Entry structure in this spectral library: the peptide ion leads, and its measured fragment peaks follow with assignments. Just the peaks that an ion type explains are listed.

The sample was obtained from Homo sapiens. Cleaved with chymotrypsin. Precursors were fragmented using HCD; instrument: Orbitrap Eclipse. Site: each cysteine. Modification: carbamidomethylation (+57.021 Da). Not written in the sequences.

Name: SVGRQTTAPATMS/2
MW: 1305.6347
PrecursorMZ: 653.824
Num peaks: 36
129.10 3 int(VG-CO)
157.10 4 int(VG)
159.11 6 a2
169.10 12 b2-H2O
205.10 12 int(TM-CO)
233.10 12 int(TM)
237.09 13 y2
252.13 24 int(TAP-H2O)
270.14 22 int(TAP)
320.13 5 y3-H2O
338.14 4 y3
392.21 3 b8-H2O^2+
400.23 4 b4
401.19 4 int(PATM)
440.73 6 b9-H2O^2+
449.74 6 b9^2+
476.25 4 b10-H2O^2+
485.26 5 b10^2+
488.22 7 y5-H2O
506.23 20 y5
526.78 8 b11-H2O^2+
535.78 4 b11^2+
577.27 3 y6
629.34 2 b6
702.39 3 a7
712.37 5 b7-H2O
730.38 13 b7
773.43 29 a8
783.41 5 b8-H2O
801.42 100 b8
941.51 12 a10
969.51 32 b10
1042.56 14 a11
1052.54 24 b11-H2O
1070.55 34 b11
1120.54 4 y11
Match probability: 99%

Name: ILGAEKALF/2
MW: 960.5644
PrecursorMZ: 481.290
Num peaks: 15
120.08 74 immonium F
166.09 29 y1
199.18 100 a2
227.18 27 b2
258.11 10 int(GAE)
284.20 7 b3
329.18 8 int(AEK)
371.19 8 int(LGAE)
386.20 13 int(GAEK)
478.30 13 y4
607.34 9 y5
678.38 6 y6
683.41 23 b7
735.40 51 y7
848.48 18 y8
Match probability: 99%

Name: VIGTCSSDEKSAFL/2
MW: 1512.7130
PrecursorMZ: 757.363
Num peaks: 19
120.08 37 immonium F
133.04 8 immonium C(cam)
159.08 6 int(GT)
185.16 100 a2
213.16 41 b2
270.18 12 b3
279.17 21 y2
353.22 5 b4-H2O
450.13 5 int(CSSD)
565.34 9 y5
642.28 6 y12-H2O^2+
694.38 7 y6
809.41 7 y7
896.44 10 y8
983.47 16 y9
1143.50 15 y10
1235.56 8 b12
1283.55 6 y12-H2O
1301.57 28 y12
Match probability: 99%